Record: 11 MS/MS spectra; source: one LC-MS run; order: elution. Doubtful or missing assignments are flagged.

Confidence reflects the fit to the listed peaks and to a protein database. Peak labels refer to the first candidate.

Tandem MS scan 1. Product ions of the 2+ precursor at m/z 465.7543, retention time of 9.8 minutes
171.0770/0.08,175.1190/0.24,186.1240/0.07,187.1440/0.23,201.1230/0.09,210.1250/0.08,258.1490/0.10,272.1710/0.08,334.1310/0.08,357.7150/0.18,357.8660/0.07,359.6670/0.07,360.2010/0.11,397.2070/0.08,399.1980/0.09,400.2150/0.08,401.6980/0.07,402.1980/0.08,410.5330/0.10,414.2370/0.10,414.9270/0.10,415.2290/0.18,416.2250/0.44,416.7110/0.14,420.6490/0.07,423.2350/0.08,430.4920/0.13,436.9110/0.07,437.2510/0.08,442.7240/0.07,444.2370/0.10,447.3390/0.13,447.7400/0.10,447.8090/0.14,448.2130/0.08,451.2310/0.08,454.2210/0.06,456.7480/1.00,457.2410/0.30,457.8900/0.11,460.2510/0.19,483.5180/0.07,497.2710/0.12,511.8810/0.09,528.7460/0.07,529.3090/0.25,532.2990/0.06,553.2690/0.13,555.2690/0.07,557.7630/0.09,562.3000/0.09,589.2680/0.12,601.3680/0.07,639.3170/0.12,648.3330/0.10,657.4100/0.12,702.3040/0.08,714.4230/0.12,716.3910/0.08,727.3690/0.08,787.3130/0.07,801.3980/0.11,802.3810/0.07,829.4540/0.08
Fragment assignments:
175.1190 y1
416.2250 y4
529.3090 y5
657.4100 y6
714.4230 y7
357.7150 y7^2+
829.4540 y8
415.2290 y8^2+
402.1980 b4
258.1490 b5^2+
399.1980 y4-NH3
497.2710 b5-H2O
456.7480 precursor-H2O^2+
457.2410 precursor-NH3^2+
186.1240 internal GK
414.2370 internal N(deam)GKL
Proposed sequence: TN(deam)GKLPSGR [0.99]
Calculated mass: 929.4930 Da
Protein: Uncharacterized protein (TGME49_280590, A0A125YM71)
Position in protein: 1114-1122

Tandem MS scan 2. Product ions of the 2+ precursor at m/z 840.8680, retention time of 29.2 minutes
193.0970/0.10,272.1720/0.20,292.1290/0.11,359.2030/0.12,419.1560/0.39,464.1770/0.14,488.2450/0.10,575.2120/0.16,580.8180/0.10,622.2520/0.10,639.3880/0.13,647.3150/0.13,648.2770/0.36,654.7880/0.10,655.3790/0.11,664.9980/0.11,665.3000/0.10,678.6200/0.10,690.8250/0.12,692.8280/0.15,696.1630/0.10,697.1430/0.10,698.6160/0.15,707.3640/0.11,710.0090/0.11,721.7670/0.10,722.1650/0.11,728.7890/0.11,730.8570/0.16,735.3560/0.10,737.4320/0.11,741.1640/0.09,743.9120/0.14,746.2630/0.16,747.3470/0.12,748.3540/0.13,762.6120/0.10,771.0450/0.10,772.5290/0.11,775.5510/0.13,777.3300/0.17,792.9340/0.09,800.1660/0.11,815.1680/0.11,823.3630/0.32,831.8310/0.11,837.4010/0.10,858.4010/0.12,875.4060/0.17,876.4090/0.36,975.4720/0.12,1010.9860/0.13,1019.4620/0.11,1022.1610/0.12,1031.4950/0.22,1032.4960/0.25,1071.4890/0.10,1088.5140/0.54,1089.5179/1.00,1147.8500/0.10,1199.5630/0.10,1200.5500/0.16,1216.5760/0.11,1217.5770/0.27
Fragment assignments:
272.1720 y2
359.2030 y3
488.2450 y4
648.2770 y5
747.3470 y6
875.4060 y7
1031.4950 y9
1088.5140 y10
1216.5760 y11
1071.4890 y10-NH3
575.2120 b5-H2O
464.1770 internal N(deam)GYQ
1032.4960 y9 M+1
Proposed sequence: EN(deam)GYQGGVQVC(cam)ESPR [0.90]; ENGYQ(deam)GGVQVC(cam)ESPR [0.10]
These differ only in where the modification sits.
Calculated mass: 1679.7209 Da
Protein: Succinate--CoA ligase [ADP-forming] subunit beta, mitochondrial (TGME49_309752, A0A125YHZ4)
Position in protein: 141-155

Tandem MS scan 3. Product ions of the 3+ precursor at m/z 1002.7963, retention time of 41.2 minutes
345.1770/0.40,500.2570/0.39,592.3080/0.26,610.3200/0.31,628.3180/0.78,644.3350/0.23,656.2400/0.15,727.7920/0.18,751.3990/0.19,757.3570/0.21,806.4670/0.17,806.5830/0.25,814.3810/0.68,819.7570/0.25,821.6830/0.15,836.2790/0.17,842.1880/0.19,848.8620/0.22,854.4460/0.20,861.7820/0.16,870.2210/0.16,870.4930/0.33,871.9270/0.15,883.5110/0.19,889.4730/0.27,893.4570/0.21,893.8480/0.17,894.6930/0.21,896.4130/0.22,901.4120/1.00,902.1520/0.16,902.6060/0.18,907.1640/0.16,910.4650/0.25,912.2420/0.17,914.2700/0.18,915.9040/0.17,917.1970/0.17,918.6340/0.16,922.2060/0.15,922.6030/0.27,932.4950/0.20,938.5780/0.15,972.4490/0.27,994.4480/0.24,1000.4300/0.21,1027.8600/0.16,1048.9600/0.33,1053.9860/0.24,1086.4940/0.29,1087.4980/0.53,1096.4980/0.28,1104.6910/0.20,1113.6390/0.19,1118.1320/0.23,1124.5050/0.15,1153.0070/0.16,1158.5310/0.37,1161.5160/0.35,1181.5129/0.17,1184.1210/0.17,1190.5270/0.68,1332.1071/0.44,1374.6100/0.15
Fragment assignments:
500.2570 y6
757.3570 y9
814.3810 y10
901.4120 y11
972.4490 y12
1086.4940 y13
345.1770 b4
910.4650 b11
610.3200 b7-H2O
1087.4980 y13 M+1
Proposed sequence: SVGTPSVGPAGPPPVC(cam)GDSEANASGEGAGGGGPR via the M+1 peak [0.85]
Calculated mass: 3004.3581 Da
Protein: Uncharacterized protein (TGME49_214140, S8EW31)
Position in protein: 351-384

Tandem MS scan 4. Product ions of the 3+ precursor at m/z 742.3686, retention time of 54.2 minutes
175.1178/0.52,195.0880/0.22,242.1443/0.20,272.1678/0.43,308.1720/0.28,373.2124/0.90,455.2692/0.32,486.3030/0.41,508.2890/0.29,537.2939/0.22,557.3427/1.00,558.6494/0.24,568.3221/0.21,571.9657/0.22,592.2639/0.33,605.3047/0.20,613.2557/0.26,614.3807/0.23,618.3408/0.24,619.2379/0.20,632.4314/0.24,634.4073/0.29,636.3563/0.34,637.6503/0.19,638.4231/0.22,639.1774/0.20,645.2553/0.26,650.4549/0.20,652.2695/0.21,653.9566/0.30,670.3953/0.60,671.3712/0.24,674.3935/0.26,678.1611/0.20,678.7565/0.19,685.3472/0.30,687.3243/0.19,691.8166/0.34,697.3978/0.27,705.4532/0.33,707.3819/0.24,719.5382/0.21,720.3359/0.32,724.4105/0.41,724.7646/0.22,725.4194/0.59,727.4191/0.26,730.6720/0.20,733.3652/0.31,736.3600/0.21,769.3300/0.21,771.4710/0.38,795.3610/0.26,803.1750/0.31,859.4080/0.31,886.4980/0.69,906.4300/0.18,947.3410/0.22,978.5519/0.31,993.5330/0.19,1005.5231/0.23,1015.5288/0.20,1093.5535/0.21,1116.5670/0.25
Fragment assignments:
175.1178 y1
272.1678 y2
373.2124 y3
486.3030 y4
557.3427 y5
771.4710 y7
886.4980 y8
1015.5288 y9
859.4080 y17^2+
195.0880 b2
308.1720 b3
508.2890 b5
769.3300 b16-H2O^2+
736.3600 precursor-H2O^3+
Proposed sequence: GHLLSPN(deam)GGGSMTEDTLAITPR [0.85]
Calculated mass: 2224.0794 Da
Protein: AP-1 complex subunit gamma (TGME49_313670, A0A125YFF4)
Position in protein: 495-516

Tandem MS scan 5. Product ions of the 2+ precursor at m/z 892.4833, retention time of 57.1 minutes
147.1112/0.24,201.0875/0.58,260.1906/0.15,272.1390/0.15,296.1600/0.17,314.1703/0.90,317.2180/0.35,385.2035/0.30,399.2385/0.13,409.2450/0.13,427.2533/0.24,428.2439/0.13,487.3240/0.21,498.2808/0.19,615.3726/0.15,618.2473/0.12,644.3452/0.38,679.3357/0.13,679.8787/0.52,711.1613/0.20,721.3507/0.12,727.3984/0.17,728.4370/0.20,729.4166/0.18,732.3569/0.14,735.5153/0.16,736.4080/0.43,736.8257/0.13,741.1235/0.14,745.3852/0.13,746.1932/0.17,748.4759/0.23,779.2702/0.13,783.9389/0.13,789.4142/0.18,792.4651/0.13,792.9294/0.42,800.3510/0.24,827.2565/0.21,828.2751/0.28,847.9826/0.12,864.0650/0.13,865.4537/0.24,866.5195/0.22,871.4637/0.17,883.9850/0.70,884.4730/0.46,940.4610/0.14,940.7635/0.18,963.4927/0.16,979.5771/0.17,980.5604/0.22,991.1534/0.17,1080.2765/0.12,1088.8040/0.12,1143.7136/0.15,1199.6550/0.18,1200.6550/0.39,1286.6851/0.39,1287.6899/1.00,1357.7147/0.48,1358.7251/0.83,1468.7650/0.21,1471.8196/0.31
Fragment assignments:
147.1112 y1
317.2180 y3
487.3240 y5
615.3726 y6
979.5771 y9
1199.6550 y11
1286.6851 y12
1357.7147 y13
201.0875 b2
314.1703 b3
427.2533 b4
727.3984 y14-NH3^2+
783.9389 y15-NH3^2+
296.1600 b3-H2O
409.2450 b4-H2O
883.9850 precursor-NH3^2+
Proposed sequence: EALLASGYNHLQGLGLK [0.90]
Calculated mass: 1782.9628 Da
Protein: AP2 domain transcription factor AP2XI-2 (AP2XI2, A0A125YJB8)
Position in protein: 1525-1541

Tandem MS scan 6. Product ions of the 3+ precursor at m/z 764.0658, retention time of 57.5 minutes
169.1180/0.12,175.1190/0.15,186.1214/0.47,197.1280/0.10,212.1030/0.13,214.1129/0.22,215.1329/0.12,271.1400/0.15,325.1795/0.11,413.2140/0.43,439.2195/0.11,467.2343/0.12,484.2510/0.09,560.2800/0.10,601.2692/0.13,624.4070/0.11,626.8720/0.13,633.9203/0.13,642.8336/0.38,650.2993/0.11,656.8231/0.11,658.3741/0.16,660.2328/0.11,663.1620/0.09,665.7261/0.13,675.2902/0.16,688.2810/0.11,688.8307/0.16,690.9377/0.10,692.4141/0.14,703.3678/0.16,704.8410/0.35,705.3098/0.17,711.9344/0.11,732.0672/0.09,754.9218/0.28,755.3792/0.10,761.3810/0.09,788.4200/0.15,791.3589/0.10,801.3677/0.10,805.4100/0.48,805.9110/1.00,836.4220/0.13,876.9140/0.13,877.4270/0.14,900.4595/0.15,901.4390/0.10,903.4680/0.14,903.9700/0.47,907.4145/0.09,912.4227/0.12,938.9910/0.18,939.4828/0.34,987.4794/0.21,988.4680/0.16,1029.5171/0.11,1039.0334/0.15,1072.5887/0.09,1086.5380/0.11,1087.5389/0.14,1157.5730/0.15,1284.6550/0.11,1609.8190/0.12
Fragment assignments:
175.1190 y1
688.2810 y5
801.3677 y6
1086.5380 y9
1157.5730 y10
1609.8190 y14
805.4100 y14^2+
903.4680 y16^2+
938.9910 y17^2+
413.2140 b4
484.2510 b5
186.1214 a2
271.1400 internal QAA
805.9110 y14^2+ M+1
903.9700 y16^2+ M+1
1087.5389 y9 M+1
Proposed sequence: NVQAAPVPNLQAVSVIC(cam)DHTR via the M+1 peak [0.90]
Calculated mass: 2288.1695 Da
Protein: Uncharacterized protein (TGME49_233380, S8EZ82)
Position in protein: 1029-1049

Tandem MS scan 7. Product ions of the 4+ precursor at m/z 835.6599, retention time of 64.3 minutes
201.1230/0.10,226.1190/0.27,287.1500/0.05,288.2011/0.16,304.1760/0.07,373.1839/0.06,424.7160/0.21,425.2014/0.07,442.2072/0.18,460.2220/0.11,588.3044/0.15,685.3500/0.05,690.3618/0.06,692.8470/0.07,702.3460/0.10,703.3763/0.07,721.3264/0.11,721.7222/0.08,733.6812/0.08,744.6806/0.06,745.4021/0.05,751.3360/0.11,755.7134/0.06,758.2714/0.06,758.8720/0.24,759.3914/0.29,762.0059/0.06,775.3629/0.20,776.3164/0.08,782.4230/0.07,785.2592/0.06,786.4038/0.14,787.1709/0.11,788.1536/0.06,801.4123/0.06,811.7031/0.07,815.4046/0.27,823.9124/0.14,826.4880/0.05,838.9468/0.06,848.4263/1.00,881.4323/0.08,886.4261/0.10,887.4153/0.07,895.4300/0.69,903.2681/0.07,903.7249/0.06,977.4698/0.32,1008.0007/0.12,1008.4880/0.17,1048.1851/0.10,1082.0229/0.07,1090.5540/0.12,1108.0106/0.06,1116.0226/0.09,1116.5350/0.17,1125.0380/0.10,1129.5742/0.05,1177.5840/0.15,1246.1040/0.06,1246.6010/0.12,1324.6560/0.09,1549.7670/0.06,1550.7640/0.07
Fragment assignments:
288.2011 y2
588.3044 y6
848.4263 y8
424.7160 y8^2+
977.4698 y9
1090.5540 y10
1177.5840 y11
1324.6560 y12
1549.7670 y14
304.1760 b2
1129.5742 b10
758.8720 b14^2+
815.4046 b15^2+
895.4300 b16^2+
1008.0007 b18^2+
1125.0380 b20^2+
1246.1040 b22^2+
287.1500 b2-NH3
692.8470 b13-H2O^2+
886.4261 b16-H2O^2+
1116.0226 b20-H2O^2+
1116.5350 b20-NH3^2+
201.1230 internal SL
226.1190 internal PQ
460.2220 internal PQFS
702.3460 internal PQFSLE
1246.6010 b22^2+ M+1
1550.7640 y14 M+1
Proposed sequence: FRPDKDPSSVSSVNLC(cam)PQFSLEPYGAGDLR via the M+1 peak [0.90]
Calculated mass: 3337.6037 Da
Protein: Mediator complex subunit MED17 (MED17, A0A125YGX7)
Position in protein: 45-74

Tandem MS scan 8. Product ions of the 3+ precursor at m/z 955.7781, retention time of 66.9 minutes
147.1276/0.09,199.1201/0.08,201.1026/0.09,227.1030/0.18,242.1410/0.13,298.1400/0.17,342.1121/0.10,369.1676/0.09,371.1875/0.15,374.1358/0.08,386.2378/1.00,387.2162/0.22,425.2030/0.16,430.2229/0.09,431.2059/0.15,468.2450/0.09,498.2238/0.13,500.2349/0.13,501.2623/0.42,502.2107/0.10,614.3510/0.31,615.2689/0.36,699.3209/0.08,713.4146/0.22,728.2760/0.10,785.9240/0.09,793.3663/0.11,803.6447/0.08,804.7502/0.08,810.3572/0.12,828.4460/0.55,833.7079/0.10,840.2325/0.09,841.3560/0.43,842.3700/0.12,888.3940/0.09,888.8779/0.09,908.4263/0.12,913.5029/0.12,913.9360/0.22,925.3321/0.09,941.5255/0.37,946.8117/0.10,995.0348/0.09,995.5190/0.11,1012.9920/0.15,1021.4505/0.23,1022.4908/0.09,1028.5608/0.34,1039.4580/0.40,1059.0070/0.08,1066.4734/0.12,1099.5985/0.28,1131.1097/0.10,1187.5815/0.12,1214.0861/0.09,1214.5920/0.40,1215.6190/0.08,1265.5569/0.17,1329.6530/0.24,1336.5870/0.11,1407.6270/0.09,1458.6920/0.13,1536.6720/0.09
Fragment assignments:
386.2378 y4
501.2623 y5
614.3510 y6
713.4146 y7
828.4460 y8
941.5255 y9
1028.5608 y10
1099.5985 y11
1329.6530 y13
1458.6920 y14
913.9360 y18^2+
1012.9920 y20^2+
371.1875 b4
500.2349 b5
615.2689 b6
841.3560 b8
1039.4580 b10
1265.5569 b12
1336.5870 b13
1407.6270 b14
1536.6720 b15
1021.4505 b10-H2O
227.1030 internal PE
298.1400 internal PEA
425.2030 internal PEPT
Proposed sequence: AGLEEDPEPTPEAAEN(deam)DASLDVLDPAAK [0.90]
Calculated mass: 2864.3087 Da
Protein: Splicing factor Cactin (TGME49_244380, S8GPP8)
Position in protein: 502-529

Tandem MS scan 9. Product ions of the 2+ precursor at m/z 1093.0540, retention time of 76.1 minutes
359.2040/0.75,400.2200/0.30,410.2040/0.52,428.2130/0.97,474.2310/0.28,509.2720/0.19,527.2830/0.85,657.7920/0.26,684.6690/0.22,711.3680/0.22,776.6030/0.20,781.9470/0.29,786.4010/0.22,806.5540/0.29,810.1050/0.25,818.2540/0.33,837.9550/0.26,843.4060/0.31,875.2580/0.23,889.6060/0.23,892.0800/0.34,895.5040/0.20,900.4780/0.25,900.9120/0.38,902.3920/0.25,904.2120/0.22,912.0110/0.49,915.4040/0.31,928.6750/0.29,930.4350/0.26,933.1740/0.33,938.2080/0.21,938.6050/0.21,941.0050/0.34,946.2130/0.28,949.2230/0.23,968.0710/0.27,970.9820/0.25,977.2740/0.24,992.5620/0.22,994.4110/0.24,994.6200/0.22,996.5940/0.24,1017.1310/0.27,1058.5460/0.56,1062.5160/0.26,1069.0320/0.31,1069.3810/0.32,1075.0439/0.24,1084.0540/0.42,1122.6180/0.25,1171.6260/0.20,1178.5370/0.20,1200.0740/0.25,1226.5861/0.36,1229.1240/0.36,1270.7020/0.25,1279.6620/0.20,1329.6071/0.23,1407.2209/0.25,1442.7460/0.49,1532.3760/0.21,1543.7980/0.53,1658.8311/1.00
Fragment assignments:
359.2040 y3
474.2310 y4
900.4780 y8
1058.5460 y10
1171.6260 y11
1270.7020 y12
1442.7460 y14
1543.7980 y15
1658.8311 y16
428.2130 b5
527.2830 b6
915.4040 b10
410.2040 b5-H2O
509.2720 b6-H2O
400.2200 a5
1084.0540 precursor-H2O^2+
Proposed sequence: SPGSVVN(deam)TGDVLGTLALEDPSR [0.90]
Calculated mass: 2184.0910 Da
Protein: Acetyl-CoA carboxylase ACC1 (ACC1, S8FE00)
Position in protein: 1025-1046

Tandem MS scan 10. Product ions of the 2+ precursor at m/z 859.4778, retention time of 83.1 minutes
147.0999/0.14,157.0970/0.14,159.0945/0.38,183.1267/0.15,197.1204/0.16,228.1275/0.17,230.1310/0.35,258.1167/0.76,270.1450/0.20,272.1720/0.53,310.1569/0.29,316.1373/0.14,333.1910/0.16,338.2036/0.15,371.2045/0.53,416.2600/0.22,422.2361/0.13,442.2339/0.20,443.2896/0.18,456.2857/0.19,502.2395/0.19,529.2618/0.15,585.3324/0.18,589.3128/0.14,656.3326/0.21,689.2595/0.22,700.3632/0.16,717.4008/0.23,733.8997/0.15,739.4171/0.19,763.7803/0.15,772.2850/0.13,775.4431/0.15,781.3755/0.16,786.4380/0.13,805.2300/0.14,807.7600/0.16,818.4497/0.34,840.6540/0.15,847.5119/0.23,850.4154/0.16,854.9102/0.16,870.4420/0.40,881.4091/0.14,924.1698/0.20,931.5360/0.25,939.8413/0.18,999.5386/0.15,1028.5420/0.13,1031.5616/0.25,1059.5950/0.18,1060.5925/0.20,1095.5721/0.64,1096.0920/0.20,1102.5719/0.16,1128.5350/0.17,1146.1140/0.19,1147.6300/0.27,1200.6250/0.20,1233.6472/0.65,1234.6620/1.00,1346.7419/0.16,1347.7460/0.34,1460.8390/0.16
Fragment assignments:
272.1720 y2
717.4008 y7
818.4497 y8
931.5360 y9
1059.5950 y10
1233.6472 y12
1346.7419 y13
371.2045 b3
230.1310 a2
159.0945 immonium W
1060.5925 y10 M+1
1347.7460 y13 M+1
Proposed sequence: WALISSQLTGAFGIPR via the M+1 peak [0.90]
Calculated mass: 1715.9359 Da
Protein: Bradyzoite-formation deficient protein 1 (BFD1, S8GIB3)
Position in protein: 940-955

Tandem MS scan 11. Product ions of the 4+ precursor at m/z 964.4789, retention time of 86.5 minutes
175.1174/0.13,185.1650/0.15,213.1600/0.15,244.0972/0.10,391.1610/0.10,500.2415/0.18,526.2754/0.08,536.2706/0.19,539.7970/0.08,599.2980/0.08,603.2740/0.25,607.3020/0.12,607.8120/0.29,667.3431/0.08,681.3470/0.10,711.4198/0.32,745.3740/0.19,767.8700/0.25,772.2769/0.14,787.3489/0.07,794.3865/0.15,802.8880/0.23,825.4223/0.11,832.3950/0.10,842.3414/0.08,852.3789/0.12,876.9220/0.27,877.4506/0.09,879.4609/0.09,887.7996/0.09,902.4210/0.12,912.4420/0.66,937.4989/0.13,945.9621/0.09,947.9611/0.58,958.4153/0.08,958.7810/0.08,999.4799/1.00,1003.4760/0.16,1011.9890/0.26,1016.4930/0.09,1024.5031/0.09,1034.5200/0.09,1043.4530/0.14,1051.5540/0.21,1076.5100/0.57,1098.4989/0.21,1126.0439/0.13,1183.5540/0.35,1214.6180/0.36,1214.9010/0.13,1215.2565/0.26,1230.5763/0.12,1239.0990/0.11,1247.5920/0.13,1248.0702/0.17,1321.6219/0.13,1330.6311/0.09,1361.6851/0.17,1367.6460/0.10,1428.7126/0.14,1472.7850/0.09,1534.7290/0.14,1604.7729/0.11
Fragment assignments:
175.1174 y1
603.2740 y5
902.4210 y8
999.4799 y9
500.2415 y9^2+
213.1600 b2
711.4198 b6
1051.5540 b9
526.2754 b9^2+
1214.6180 b10
607.8120 b10^2+
1361.6851 b11
681.3470 b11^2+
745.3740 b12^2+
1428.7126 b25^2+
1239.0990 y23-NH3^2+
1034.5200 b9-NH3
599.2980 b10-NH3^2+
185.1650 a2
Proposed sequence: LVLDRNPENYFQVVEQAAFAPAHM(ox)VPGIEPSEDR [0.40]

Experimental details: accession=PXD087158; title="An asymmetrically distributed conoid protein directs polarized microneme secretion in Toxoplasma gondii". The sample material stems from Toxoplasma gondii ME49. Proximity-labelling proteomics in Toxoplasma gondii to map protein neighbourhoods of the inner conoid. CF5-TurboID samples were compared with cytosolic TurboID controls, and N- and C-terminal ICAT TurboID fusions were compared with matching controls, with two to three biological replicates each. Recorded for this sample: extract: streptavidin enrichment of biotinylated proteins, in-gel tryptic digest. Digestion enzyme: trypsin.